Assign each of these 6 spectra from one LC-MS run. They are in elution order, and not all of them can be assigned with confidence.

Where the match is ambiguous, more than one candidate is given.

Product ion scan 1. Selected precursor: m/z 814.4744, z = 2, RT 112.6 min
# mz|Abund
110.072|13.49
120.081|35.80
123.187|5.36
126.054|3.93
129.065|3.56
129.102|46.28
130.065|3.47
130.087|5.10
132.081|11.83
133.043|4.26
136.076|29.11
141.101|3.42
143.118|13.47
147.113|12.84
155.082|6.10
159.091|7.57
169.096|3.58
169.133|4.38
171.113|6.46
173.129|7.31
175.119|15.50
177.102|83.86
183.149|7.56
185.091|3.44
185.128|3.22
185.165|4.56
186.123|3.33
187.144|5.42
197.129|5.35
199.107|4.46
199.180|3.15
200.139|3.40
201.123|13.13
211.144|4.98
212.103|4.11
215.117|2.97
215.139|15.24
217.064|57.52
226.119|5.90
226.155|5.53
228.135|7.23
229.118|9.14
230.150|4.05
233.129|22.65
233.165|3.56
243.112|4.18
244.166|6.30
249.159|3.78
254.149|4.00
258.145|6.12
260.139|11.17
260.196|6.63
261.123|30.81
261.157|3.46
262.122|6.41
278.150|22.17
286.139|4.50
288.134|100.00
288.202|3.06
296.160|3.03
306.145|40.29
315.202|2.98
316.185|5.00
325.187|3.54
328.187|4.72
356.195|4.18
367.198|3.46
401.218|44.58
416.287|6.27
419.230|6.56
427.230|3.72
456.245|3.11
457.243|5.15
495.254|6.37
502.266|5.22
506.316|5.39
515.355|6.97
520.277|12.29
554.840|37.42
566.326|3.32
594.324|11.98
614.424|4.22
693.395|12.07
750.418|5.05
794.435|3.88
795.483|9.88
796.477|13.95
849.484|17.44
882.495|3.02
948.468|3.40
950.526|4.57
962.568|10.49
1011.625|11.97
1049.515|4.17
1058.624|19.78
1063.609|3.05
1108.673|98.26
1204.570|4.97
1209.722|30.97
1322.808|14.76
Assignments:
- 147.113: y1 +K
- 260.196: y2 +L
- 416.287: y4 +GV
- 515.355: y5 +V
- 614.424: y6 +V
- 1011.625: y10
- 506.316: y10 2+
- 1108.673: y11 +P
- 554.840: y11 2+
- 1209.722: y12 +T
- 1322.808: y13 +I
- 306.145: b2 +[+57.0215]-FT
- 419.230: b3 +I
- 520.277: b4 +T
- 129.102: y1-H2O
- 130.087: y1-NH3
- 288.134: b2-H2O
- 401.218: b3-H2O
- 502.266: b4-H2O
- 177.102: a1
- 278.150: a2
- 171.113: int(TP-CO)
- 187.144: int(TI-CO)
- 197.129: int(TI-H2O)
- 199.107: int(TP)
- 200.139: int(QV-CO)
- 215.139: int(TI)
- 228.135: int(QV)
- 296.160: int(TPP)
- 316.185: int(TIT)
- 367.198: int(PPTA)
- 495.254: int(PPTAQ)
- 594.324: int(PPTAQV)
- 120.081: immonium F
Putative peptide: [+57.0215]-FTITPPTAQVVGVLK
P(correct): 70%

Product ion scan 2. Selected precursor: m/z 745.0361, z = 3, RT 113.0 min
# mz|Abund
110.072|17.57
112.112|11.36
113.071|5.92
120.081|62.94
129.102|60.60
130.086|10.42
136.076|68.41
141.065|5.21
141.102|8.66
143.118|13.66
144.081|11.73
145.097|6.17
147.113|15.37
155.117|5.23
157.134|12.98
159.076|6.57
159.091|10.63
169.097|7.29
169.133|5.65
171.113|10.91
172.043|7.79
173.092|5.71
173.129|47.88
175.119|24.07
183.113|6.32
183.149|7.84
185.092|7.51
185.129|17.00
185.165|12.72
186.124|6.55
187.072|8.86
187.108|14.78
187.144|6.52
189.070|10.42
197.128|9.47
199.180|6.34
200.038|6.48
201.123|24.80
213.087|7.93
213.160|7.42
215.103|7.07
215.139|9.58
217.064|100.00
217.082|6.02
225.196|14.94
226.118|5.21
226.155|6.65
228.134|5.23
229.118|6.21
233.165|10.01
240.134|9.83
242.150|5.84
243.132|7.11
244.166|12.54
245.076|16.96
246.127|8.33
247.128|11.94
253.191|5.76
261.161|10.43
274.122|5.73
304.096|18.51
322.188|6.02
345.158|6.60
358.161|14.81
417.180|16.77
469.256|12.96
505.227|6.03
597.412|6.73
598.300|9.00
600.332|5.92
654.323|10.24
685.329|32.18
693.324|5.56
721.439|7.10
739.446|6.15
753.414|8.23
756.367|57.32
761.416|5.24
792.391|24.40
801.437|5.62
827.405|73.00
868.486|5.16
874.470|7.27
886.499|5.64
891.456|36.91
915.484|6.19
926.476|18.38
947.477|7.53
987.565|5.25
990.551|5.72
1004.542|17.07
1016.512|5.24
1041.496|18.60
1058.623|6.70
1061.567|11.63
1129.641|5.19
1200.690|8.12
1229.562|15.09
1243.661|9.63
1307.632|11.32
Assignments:
- 175.119: y1 +R
- 322.188: y2 +F
- 469.256: y3 +F
- 598.300: y4 +E
- 685.329: y5 +S
- 756.367: y6 +A
- 827.405: y7 +A
- 926.476: y8 +V
- 1041.496: y9 +D
- 1229.562: y11 +GM
- 693.324: b6
- 792.391: b7 +V
- 891.456: b8 +V
- 1004.542: b9 +I
- 1061.567: b10 +G
- 1307.632: b12 +MD
- 654.323: b12 2+
- 274.122: b3-H2O
- 242.150: int(VAA)
- 304.096: int(GMD)
- 417.180: int(IGMD)
- 120.081: immonium F
- 136.076: immonium Y
Putative peptide: AGYTDK[+57.0215]VVIGMDVAASEFFR
P(correct): 30%
Alternatives: [+57.0215]-AGYTDKVVIGMDVAASEFFR (20%); AGYTD[+57.0215]KVVIGMDVAASEFFR (5%)
These differ only in where the modification sits.

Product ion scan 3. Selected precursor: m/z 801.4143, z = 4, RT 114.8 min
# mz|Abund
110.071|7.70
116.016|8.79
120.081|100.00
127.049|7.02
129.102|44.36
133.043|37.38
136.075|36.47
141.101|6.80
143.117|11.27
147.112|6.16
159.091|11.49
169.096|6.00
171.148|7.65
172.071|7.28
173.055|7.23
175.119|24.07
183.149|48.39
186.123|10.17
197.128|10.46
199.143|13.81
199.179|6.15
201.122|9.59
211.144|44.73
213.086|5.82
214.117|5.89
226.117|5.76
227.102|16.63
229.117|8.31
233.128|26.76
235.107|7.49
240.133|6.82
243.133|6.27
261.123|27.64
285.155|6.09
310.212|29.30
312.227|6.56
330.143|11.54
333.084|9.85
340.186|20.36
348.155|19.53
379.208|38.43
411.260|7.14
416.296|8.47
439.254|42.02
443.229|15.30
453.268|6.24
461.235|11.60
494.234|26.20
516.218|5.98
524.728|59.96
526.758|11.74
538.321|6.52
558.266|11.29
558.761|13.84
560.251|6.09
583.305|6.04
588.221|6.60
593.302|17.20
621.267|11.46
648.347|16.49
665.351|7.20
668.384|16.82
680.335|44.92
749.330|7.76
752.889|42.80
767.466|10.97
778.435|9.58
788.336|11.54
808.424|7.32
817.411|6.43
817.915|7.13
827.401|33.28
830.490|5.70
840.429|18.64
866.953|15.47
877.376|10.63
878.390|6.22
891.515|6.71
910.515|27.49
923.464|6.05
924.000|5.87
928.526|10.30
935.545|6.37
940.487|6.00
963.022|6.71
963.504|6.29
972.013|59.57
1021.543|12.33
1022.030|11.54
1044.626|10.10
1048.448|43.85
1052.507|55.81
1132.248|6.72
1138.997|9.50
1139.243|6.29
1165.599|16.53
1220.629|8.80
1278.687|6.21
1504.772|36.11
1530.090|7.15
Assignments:
- 175.119: y1 +R
- 416.296: y3 +LK
- 668.384: y5 +HD
- 840.429: y7 +GD
- 1052.507: y9 +PD
- 526.758: y9 2+
- 1165.599: y10 +L
- 583.305: y10 2+
- 1278.687: y11 +I
- 1504.772: y13 +PE
- 752.889: y13 2+
- 817.411: y14 2+ +E
- 866.953: y15 2+ +V
- 972.013: y17 2+ +PI
- 648.347: y17 3+
- 1021.543: y18 2+ +V
- 261.123: b2 +[+26.0157]-YA
- 348.155: b3 +S
- 461.235: b4 +I
- 621.267: b5 +C[+57.0215]
- 749.330: b6 +Q
- 877.376: b7 +Q
- 1048.448: b9 +NG
- 963.504: y17-NH3 2+
- 330.143: b3-H2O
- 443.229: b4-H2O
- 233.128: a2
- 285.155: int(NGI)
- 310.212: int(IVP)
- 340.186: int(PEI)
- 439.254: int(PIVE)
- 453.268: int(PEIL)
- 665.351: int(PIVEPE)
- 110.071: immonium H
- 133.043: immonium C(cam)
- 136.075: immonium Y
- 817.915: y14 2+ M+1
Putative peptide: [+26.0157]-YASIC[+57.0215]QQNGIVPIVEPEILPDGDHDLKR
P(correct): 85%
Share of listed intensity explained: 45%
Backbone bonds with an ion: 19 of 27

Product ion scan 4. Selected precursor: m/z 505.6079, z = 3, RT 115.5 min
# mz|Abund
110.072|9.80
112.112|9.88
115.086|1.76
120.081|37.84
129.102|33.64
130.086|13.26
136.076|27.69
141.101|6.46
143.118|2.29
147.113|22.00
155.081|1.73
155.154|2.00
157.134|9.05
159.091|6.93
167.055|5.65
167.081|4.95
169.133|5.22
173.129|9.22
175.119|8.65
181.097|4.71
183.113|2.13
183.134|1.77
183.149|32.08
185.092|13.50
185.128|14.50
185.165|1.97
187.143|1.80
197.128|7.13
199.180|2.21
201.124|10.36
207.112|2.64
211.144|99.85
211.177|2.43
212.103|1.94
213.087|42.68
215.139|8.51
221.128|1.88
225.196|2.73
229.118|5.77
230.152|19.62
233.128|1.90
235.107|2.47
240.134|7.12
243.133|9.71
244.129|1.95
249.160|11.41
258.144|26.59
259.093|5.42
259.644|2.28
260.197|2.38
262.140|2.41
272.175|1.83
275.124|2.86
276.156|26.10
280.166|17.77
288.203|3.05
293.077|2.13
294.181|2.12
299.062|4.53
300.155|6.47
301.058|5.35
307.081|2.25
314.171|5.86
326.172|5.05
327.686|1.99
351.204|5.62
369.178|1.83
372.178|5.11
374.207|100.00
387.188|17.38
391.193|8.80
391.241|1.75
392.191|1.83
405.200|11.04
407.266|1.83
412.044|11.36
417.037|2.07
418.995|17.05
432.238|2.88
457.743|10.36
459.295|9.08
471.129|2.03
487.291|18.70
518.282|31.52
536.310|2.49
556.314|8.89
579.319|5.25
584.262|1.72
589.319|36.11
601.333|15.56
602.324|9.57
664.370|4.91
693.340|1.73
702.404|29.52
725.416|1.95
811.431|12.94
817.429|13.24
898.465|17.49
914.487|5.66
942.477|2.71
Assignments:
- 147.113: y1 +K
- 276.156: y2 +E
- 405.200: y3 +E
- 518.282: y4 +L
- 259.644: y4 2+
- 589.319: y5 +A
- 702.404: y6 +L
- 817.429: y7 +D
- 914.487: y8 +P
- 457.743: y8 2+
- 211.144: b2 +[+26.0157]-LA
- 374.207: b3 +Y
- 487.291: b4 +I
- 601.333: b5 +N
- 129.102: y1-H2O
- 130.086: y1-NH3
- 258.144: y2-H2O
- 387.188: y3-H2O
- 112.112: a1
- 183.149: a2
- 459.295: a4
- 157.134: int(LA-CO)
- 185.092: int(PD-CO)
- 185.128: int(LA)
- 201.124: int(DL-CO)
- 207.112: int(AY-CO)
- 212.103: int(NP)
- 213.087: int(PD)
- 215.139: int(LE-CO)
- 229.118: int(DL)
- 235.107: int(AY)
- 243.133: int(LE)
- 259.093: int(EE)
- 300.155: int(DLA)
- 314.171: int(ALE)
- 326.172: int(PDL)
- 372.178: int(LEE)
- 136.076: immonium Y
Putative peptide: [+26.0157]-LAYINPDLALEEK
P(correct): 90%
Share of listed intensity explained: 68%
Backbone bonds with an ion: 11 of 12

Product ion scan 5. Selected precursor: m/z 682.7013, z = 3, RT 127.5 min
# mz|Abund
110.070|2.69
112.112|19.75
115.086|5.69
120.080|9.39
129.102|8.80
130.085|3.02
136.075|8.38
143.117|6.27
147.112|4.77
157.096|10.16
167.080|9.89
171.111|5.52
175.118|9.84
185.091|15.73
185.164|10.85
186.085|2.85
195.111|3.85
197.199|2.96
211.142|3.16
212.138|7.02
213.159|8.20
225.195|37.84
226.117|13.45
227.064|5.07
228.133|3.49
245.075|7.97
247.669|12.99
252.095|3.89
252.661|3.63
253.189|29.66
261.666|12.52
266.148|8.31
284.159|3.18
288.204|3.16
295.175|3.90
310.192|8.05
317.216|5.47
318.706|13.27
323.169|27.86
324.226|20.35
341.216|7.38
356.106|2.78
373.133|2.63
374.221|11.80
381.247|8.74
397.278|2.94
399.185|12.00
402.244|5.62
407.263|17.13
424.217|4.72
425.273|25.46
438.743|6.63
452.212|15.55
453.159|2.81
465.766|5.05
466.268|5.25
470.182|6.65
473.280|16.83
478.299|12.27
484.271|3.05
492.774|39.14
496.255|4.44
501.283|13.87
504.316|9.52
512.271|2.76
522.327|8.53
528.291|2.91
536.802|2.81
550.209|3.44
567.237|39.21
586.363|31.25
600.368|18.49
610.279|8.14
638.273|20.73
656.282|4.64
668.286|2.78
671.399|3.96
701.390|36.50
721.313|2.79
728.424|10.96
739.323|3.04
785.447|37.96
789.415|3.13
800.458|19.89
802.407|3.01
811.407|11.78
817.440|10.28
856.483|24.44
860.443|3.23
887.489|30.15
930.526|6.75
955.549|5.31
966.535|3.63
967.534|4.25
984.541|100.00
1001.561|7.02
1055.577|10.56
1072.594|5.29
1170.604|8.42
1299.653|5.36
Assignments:
- 175.118: y1 +R
- 288.204: y2 +I
- 402.244: y3 +N
- 473.280: y4 +A
- 586.363: y5 +I
- 701.390: y6 +D
- 800.458: y7 +V
- 887.489: y8 +S
- 984.541: y9 +P
- 492.774: y9 2+
- 1055.577: y10 +A
- 528.291: y10 2+
- 1170.604: y11 +D
- 1299.653: y12 +E
- 811.407: y15 2+ +PPQ
- 253.189: b2 +[+26.0157]-IL
- 324.226: b3 +A
- 425.273: b4 +T
- 522.327: b5 +P
- 966.535: y9-H2O
- 802.407: y15-H2O 2+
- 407.263: b4-H2O
- 504.316: b5-H2O
- 112.112: a1
- 225.195: a2
- 397.278: a4
- 157.096: int(PS-CO)
- 167.080: int(PS-H2O)
- 185.091: int(PS)
- 186.085: int(AN)
- 195.111: int(PP)
- 226.117: int(PQ)
- 227.064: int(ED-H2O)
- 228.133: int(NI)
- 245.075: int(ED)
- 266.148: int(PSV-H2O)
- 284.159: int(PSV)
- 323.169: int(PPQ)
- 373.133: int(QED)
- 399.185: int(PSVD)
- 424.217: int(TPPQ)
- 452.212: int(PPQE)
- 470.182: int(PQED)
- 512.271: int(PSVDI)
- 567.237: int(PPQED)
- 638.273: int(PPQEDA)
- 967.534: y9-H2O M+1
Putative peptide: [+26.0157]-ILATPPQEDAPSVDIANIR
P(correct): 85%
Share of listed intensity explained: 65%
Backbone bonds with an ion: 16 of 18

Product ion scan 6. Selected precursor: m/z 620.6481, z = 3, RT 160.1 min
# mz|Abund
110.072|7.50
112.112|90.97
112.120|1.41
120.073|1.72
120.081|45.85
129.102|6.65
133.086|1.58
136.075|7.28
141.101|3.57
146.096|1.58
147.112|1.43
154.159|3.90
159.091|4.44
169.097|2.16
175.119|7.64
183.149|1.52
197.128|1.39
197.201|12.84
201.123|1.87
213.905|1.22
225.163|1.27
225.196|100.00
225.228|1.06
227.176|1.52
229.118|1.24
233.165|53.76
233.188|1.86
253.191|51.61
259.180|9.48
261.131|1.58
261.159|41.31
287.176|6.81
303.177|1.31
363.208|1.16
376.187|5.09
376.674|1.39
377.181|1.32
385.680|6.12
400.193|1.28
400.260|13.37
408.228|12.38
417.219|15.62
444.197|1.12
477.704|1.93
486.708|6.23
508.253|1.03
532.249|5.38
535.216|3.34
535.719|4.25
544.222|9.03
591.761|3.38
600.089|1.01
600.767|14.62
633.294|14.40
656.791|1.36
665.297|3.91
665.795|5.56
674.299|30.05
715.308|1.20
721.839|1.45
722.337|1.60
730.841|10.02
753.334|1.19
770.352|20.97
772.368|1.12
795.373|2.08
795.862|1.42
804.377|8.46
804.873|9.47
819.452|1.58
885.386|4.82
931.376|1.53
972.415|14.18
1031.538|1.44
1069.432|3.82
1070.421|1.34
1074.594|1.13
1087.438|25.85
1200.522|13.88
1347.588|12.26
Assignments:
- 175.119: y1 +R
- 303.177: y2 +Q
- 417.219: y3 +N
- 532.249: y4 +D
- 633.294: y5 +T
- 770.352: y6 +H
- 385.680: y6 2+
- 885.386: y7 +D
- 972.415: y8 +S
- 486.708: y8 2+
- 1087.438: y9 +D
- 544.222: y9 2+
- 1200.522: y10 +I
- 600.767: y10 2+
- 1347.588: y11 +F
- 674.299: y11 2+
- 730.841: y12 2+ +I
- 804.377: y13 2+ +F
- 253.191: b2 +[+26.0157]-IL
- 400.260: b3 +F
- 400.193: y3-NH3
- 753.334: y6-NH3
- 376.674: y6-H2O 2+
- 477.704: y8-H2O 2+
- 1069.432: y9-H2O
- 1070.421: y9-NH3
- 535.216: y9-H2O 2+
- 591.761: y10-H2O 2+
- 665.297: y11-H2O 2+
- 721.839: y12-H2O 2+
- 795.373: y13-H2O 2+
- 795.862: y13-NH3 2+
- 112.112: a1
- 225.196: a2
- 201.123: int(ID-CO)
- 229.118: int(ID)
- 233.165: int(LF-CO)
- 261.159: int(LF)
- 376.187: int(FID)
- 408.228: int(FIF)
- 110.072: immonium H
- 120.081: immonium F
- 535.719: y9-H2O 2+ M+1
- 665.795: y11-H2O 2+ M+1
- 722.337: y12-H2O 2+ M+1
- 804.873: y13 2+ M+1
Putative peptide: [+26.0157]-ILFIFIDSDHTDNQR
P(correct): 80%

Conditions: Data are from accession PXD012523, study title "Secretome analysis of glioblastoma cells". Sample organism: Homo sapiens. Sample conditions: strain: LN308 glioblastoma cell line; material: conditioned medium (secretome); medium: serum-free DMEM; extract: ethanol-precipitated proteins, tryptic digest. Protease for the digest: trypsin. Note that the data were acquired on Q Exactive with HCD fragmentation.